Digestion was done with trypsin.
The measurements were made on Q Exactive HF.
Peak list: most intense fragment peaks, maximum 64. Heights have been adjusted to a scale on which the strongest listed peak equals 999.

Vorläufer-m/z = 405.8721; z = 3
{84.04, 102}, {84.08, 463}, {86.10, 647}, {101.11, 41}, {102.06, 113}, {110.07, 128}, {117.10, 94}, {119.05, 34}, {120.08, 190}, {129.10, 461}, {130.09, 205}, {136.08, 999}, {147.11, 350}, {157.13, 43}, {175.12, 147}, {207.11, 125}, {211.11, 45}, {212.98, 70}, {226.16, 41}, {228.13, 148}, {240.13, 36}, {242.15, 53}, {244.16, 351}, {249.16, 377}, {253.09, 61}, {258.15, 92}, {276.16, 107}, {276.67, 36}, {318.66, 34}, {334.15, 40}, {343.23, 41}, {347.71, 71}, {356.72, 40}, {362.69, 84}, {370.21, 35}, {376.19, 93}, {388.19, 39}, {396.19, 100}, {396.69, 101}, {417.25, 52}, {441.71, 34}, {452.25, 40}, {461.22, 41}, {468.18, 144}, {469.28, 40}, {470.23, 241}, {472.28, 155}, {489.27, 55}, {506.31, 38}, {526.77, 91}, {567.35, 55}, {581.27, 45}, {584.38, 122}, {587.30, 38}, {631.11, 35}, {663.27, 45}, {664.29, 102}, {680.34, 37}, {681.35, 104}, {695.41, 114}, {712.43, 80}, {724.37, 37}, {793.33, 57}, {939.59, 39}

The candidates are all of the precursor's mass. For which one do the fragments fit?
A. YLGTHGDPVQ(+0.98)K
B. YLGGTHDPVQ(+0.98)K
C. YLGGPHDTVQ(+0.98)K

Chosen: B (YLGGTHDPVQ(+0.98)K). Matched b and y ions per candidate: 7 for A, 9 for B and 5 for C.

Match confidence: secure
Peak assignments: y1 = 147.11 | y2 = 276.16 | y4 = 472.28 | y5 = 587.30 | y6 = 724.37 | y6++ = 362.69 | y8++ = 441.71 | y9++ = 470.23 | y10++ = 526.77 | y1-H2O = 129.10 | y1-NH3 = 130.09 | y2-H2O = 258.15 | y9-H2O++ = 461.22 | a2 = 249.16 | LGG internal = 228.13 | HD internal = 253.09 | Imm-K-NH3 = 84.08 | Imm-L/I = 86.10 | Imm-K = 101.11 | Imm-H = 110.07 | Imm-Y = 136.08